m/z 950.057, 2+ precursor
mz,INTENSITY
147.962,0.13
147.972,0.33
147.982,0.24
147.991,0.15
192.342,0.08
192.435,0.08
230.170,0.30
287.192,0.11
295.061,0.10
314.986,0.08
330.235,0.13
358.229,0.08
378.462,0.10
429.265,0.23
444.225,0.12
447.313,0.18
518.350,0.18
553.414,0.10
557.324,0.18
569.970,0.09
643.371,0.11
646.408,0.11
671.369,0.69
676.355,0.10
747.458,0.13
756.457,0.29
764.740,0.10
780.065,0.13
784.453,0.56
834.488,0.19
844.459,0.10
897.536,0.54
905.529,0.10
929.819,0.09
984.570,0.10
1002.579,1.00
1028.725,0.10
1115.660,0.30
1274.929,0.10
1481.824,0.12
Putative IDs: {"(tmt)-GAAQNIIPASTGAAK(tmt)A": "99%"}
Molecular formula: C77[13C]8H145N21[15N]2O25; Explained intensity: 69%; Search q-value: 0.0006; Cleavage: one end was not made by the enzyme; Residues whose order the peaks leave open: G12-A13, K15-A16
Annotated peaks: 230.170 (whole tag), 287.192 (b(1)), 330.235 (a(2)), 358.229 (b(2)), 429.265 (b(3)), 447.313 (y(2)), 518.350 (y(3)), 557.324 (b(4)), 643.371 (a(5)), 646.408 (y(5)), 671.369 (b(5)), 747.458 (y(6)), 756.457 (a(6)), 784.453 (b(6)), 834.488 (y(7)), 897.536 (b(7)), 905.529 (y(8)), 984.570 (y(9)-H2O), 1002.579 (y(9)), 1115.660 (y(10))

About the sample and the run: Sample organism: Canis lupus familiaris. Digestion protease: trypsin. Acquisition was done on Orbitrap Fusion Lumos.